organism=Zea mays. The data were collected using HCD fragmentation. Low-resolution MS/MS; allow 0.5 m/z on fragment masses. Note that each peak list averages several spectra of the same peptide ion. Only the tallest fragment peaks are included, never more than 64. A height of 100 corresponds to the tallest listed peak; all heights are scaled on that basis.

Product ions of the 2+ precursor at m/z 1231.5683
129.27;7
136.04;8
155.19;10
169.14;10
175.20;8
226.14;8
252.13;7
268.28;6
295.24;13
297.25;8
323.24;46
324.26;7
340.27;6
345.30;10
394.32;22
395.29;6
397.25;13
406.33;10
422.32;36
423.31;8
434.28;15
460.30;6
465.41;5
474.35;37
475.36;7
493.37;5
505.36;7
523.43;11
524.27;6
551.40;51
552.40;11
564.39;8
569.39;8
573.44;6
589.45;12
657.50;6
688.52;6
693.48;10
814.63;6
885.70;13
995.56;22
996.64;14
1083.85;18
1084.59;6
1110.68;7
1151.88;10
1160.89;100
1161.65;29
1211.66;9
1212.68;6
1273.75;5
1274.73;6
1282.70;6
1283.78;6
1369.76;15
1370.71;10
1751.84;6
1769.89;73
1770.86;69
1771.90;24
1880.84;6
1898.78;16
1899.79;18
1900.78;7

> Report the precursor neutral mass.
In daltons, 2461.122, from (m/z − 1.00728) × 2.

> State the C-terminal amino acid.
Arginine (R)

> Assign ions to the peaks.
y1 +R at 175.20; y3 +WL at 474.35; y4 +D at 589.45; y5 +V at 688.52; y7 +C[Carbamidomethyl]F at 995.56; y8 +D at 1110.68; y9 +T at 1211.66; y10 +A at 1282.70; y11 +S at 1369.76; y15 at 1769.89; y15++ at 885.70; y16 +E at 1898.78; y19++ +PAV at 1083.85; y21++ +PG at 1160.89; b4 at 297.25; b5 +P at 394.32; b6 +A at 465.41; b7 +V at 564.39; b8 +E at 693.48; y15-H2O at 1751.84; y16-H2O at 1880.84; y21-H2O++ at 1151.88; b5 M+1 at 395.29; y3 M+1 at 475.36; y7 M+1 at 996.64; y9 M+1 at 1212.68; y10 M+1 at 1283.78; y11 M+1 at 1370.71; y15 M+1 at 1770.86; y16 M+1 at 1899.79

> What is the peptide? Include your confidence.
AAPGPAVEPSSESATDC[Carbamidomethyl]FVDWLR (99%)

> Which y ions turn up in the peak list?
y1, y3, y4, y5, y7, y8, y9, y10, y11, y15, y16, y19 and y21.